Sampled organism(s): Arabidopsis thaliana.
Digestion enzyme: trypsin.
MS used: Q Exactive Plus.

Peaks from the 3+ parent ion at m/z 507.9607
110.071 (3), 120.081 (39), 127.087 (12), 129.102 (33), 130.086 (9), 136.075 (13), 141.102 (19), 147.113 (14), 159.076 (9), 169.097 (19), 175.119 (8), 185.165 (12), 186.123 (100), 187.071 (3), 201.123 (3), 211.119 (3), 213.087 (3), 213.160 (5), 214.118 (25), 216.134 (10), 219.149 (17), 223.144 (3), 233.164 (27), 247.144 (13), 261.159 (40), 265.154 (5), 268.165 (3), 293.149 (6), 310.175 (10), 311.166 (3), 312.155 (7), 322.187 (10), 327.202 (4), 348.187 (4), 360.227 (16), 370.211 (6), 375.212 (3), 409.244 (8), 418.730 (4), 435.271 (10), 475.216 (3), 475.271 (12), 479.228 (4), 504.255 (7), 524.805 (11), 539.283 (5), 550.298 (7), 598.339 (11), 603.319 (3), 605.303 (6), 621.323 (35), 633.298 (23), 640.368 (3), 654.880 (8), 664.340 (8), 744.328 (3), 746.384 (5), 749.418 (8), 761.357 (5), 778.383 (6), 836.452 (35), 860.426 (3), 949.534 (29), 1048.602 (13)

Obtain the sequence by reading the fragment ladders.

The 3+ precursor at m/z 507.9607 corresponds to a neutral mass of 1520.860 Da.

y series, C-terminal end first, starting from the mass of water plus a proton (19.018):
y1 147.113: +128.095 = K
y2 310.175: +163.062 = Y
y3 409.244: +99.069 = V
y5 621.323: +212.079 = a gap (could be D + P, in either order)
y6 749.418: +128.095 = K
y7 836.452: +87.034 = S
y8 949.534: +113.082 = L/I
y9 1048.602: +99.068 = V
Gap from the last y ion to MH+: 473.27 = an unassigned stretch

The b-ion series, read from the N-terminus, with a start of 1.007 (one proton):
b2 214.118: +213.111 = a gap (could be G + R, or N + V, in either order)
b3 327.202: +113.084 = L/I

Across the two ladders, b 327.202 to the complement of y 1048.602: 147.07 = F

What the steps support is {213.111}LFVLSK{212.079}VYK; they leave the rest open. L = Leu or Ile.

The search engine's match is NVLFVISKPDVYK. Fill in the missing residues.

213.111: NV, 213.111 by calculation
212.079: PD, 212.080 by calculation
Total: 1520.860 Da calculated, 1520.860 Da from the precursor.

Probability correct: 99%
What each peak is: 147.11 [y1]; 310.18 [y2]; 409.24 [y3]; 621.32 [y5]; 311.17 [y5^2+]; 749.42 [y6]; 375.21 [y6^2+]; 836.45 [y7]; 418.73 [y7^2+]; 949.53 [y8]; 475.27 [y8^2+]; 1048.60 [y9]; 524.81 [y9^2+]; 598.34 [y10^2+]; 654.88 [y11^2+]; 214.12 [b2]; 327.20 [b3]; 129.10 [y1-18]; 130.09 [y1-17]; 293.15 [y2-17]; 603.32 [y5-18]; 186.12 [a2]; 185.17 [internal VL-28]; 201.12 [internal IS]; 213.09 [internal PD]; 213.16 [internal VL]; 216.13 [internal SK]; 219.15 [internal FV-28]; 233.16 [internal LF-28]; 247.14 [internal FV]; 261.16 [internal LF]; 312.16 [internal PDV]; 360.23 [internal VLF]; 475.22 [internal PDVY]; 120.08 [Imm-F]; 136.08 [Imm-Y]